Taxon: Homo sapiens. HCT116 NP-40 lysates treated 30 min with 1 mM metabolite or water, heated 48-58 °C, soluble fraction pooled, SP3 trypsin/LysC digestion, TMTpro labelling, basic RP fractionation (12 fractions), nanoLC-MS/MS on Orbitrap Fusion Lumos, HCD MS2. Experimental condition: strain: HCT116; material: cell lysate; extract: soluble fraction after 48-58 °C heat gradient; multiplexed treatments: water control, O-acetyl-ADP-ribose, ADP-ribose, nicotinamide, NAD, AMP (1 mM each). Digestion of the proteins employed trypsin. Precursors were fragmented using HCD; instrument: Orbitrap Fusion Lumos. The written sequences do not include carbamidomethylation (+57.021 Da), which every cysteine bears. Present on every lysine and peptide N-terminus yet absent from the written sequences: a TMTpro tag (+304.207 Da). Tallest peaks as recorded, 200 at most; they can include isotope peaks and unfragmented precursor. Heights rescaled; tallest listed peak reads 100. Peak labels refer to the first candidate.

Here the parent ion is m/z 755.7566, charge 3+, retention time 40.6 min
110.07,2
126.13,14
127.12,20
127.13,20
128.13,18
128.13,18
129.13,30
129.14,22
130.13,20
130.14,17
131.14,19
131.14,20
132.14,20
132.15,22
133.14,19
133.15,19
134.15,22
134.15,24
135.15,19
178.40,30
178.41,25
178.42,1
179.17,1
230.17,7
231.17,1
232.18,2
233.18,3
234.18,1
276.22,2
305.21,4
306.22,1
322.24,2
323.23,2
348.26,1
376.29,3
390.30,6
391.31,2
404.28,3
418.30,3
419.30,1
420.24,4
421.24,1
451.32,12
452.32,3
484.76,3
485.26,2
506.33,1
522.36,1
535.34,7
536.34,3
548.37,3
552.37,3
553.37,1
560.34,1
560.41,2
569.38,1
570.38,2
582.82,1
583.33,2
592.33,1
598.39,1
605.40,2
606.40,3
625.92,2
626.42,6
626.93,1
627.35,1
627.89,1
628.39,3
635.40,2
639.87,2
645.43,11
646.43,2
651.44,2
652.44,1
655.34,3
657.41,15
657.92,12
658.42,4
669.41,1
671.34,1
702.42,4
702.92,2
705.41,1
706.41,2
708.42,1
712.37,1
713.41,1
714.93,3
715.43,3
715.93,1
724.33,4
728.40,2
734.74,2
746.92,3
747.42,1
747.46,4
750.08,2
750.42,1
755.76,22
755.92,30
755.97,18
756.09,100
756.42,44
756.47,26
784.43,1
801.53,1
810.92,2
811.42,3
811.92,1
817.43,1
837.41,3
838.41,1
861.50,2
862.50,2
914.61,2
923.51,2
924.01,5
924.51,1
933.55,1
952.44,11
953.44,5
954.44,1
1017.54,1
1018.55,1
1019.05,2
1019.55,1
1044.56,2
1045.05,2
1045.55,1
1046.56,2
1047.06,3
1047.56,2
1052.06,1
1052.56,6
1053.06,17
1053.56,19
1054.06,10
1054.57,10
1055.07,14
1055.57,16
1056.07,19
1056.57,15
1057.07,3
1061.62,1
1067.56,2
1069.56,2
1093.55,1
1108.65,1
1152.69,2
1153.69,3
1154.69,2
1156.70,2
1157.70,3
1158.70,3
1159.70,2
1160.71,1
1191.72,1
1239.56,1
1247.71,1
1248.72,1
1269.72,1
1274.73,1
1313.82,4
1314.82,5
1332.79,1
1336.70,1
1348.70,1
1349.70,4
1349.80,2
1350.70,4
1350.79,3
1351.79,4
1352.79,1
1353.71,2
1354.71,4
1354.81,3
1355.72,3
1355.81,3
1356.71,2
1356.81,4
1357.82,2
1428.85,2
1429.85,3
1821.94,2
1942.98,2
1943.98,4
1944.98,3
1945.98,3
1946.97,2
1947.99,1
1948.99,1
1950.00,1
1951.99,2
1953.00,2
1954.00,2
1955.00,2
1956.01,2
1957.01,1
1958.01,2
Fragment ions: 451.32 is y1, 548.37 is y2, 645.43 is y3, 801.53 is y4, 914.61 is y5, 1313.82 is y9, 657.41 is y9^2+, 1428.85 is y10, 714.93 is y10^2+, 923.51 is y14^2+, 420.24 is b1, 724.33 is b4, 837.41 is b5, 952.44 is b6, 810.92 is b12^2+, 628.39 is y3-NH3, 706.41 is y10-NH3^2+, 750.08 is prec-NH3^3+, 755.76 is prec^3+, 305.21 is cleaved tag, 126.13 is reporter ion, 127.12 is reporter ion, 127.13 is reporter ion, 128.13 is reporter ion, 128.13 is reporter ion, 129.13 is reporter ion, 129.14 is reporter ion, 130.13 is reporter ion, 130.14 is reporter ion, 131.14 is reporter ion, 131.14 is reporter ion, 132.14 is reporter ion, 132.15 is reporter ion, 133.14 is reporter ion, 133.15 is reporter ion, 134.15 is reporter ion, 134.15 is reporter ion, 135.15 is reporter ion, 306.22 is cleaved tag isotope, 421.24 is b1 isotope, 452.32 is y1 isotope, 646.43 is y3 isotope, 657.92 is y9^2+ isotope, 658.42 is y9^2+ 2nd isotope, 715.43 is y10^2+ isotope, 715.93 is y10^2+ 2nd isotope, 750.42 is prec-NH3^3+ isotope, 811.42 is b12^2+ isotope, 811.92 is b12^2+ 2nd isotope, 838.41 is b5 isotope, 924.01 is y14^2+ isotope, 924.51 is y14^2+ 2nd isotope, 953.44 is b6 isotope, 954.44 is b6 2nd isotope, 1314.82 is y9 isotope, 1429.85 is y10 isotope
Possible peptides:
- DCGSLN(deam)GTQILRPPK [99%]
Molecular formula: C85[13C]14H167N23[15N]4O30S; Share of listed intensity explained: 44%; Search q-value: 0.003; From protein: Mediator of DNA damage checkpoint protein 1 (MDC1, Q14676); Location: 91-105; Precursor neutral mass: 2264.248 Da